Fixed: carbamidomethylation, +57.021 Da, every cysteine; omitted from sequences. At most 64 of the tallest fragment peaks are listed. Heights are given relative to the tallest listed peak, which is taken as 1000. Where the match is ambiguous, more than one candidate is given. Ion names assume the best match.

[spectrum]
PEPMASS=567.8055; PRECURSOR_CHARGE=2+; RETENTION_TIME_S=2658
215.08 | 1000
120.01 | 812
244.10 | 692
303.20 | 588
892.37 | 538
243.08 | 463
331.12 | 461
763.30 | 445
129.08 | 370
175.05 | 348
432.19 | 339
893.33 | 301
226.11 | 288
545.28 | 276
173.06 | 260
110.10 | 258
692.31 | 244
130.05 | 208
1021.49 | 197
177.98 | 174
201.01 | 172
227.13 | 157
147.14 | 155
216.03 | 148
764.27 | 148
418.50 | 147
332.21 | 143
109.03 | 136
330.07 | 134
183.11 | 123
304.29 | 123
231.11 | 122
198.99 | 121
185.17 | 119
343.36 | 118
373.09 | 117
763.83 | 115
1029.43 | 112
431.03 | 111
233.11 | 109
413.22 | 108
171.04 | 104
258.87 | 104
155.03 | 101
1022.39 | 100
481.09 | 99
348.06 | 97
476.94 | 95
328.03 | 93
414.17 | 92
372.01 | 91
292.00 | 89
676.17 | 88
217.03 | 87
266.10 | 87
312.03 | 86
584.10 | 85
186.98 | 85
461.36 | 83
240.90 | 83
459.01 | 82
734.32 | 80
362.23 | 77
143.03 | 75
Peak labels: y1 147.14; y2 244.10; y3 331.12; y4 432.19; y5 545.28; y6 692.31; y7 763.30; y8 892.37; y9 1021.49; b2 243.08; b3 372.01; y1-H2O 129.08; y2-H2O 226.11; a2 215.08; immonium F 120.01; y8 isotope 893.33; y9 isotope 1022.39
Best match: LEEAFITSPK
Confidence in the match: 0.99
Molecular formula: C52H83N11O17
Calculated mass: 1133.5968 Da
Precursor error: -0.3 ppm
Cleavages seen: 9 of 9
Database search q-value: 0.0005
Precursor neutral mass: 1133.596 Da

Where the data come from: Proteins were cut into peptides with trypsin. Fragmentation technique: HCD. Expect fragment mass errors of up to 0.5 m/z.